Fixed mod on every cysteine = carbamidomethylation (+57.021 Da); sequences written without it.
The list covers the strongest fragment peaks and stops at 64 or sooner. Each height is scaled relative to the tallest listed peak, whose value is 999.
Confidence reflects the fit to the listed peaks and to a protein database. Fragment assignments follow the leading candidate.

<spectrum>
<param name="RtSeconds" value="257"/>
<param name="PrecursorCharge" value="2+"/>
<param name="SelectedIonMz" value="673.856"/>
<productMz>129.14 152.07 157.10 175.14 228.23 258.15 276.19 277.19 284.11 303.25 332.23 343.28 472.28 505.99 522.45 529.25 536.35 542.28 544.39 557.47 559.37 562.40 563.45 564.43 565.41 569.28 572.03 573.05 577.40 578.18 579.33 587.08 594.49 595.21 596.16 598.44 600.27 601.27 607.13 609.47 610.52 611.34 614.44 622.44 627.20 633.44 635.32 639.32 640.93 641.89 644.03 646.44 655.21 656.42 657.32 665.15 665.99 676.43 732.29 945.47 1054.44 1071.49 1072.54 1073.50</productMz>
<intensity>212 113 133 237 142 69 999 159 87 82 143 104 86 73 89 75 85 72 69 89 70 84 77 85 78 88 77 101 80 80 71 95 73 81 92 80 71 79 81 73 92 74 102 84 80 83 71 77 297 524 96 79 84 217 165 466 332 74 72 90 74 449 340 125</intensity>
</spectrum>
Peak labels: {"y2": 276.19, "prec-H2O(2+)": 665.15, "b10": 1071.49, "b10 isotope": 1072.54, "y1": 175.14, "a1": 129.14, "b2": 228.23, "y1-H2O": 157.10, "b11(2+) or y11-H2O(2+)": 587.08, "y11(2+)": 596.16, "b5": 557.47, "y4-H2O": 472.28, "b10(2+)": 536.35, "b6-NH3": 655.21, "y5-NH3": 601.27, "a5": 529.25, "b10-NH3": 1054.44, "y5-H2O": 600.27, "y2-H2O": 258.15}
Possible sequences:
  RAETVDGKVDTR: 90%
PTMs: none | Molecular formula: C54H95N19O21 | Calculated mass: 1345.6950 Da | From protein: Respiratory nitrate reductase 1 beta chain (narH, P11349) | Residues: 417-428 | Protein's organism: Escherichia coli | Neutral mass: 1345.697 Da | Order not fixed by the main ion series: E3-V5, D6-D10

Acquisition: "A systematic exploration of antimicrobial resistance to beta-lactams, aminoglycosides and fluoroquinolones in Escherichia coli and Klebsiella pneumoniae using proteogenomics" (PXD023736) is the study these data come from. The biological material was derived from Escherichia coli. The protease used was trypsin. How were the spectra acquired? On Orbitrap Fusion Lumos, using HCD. MS2 resolution: low (0.5 m/z tolerance).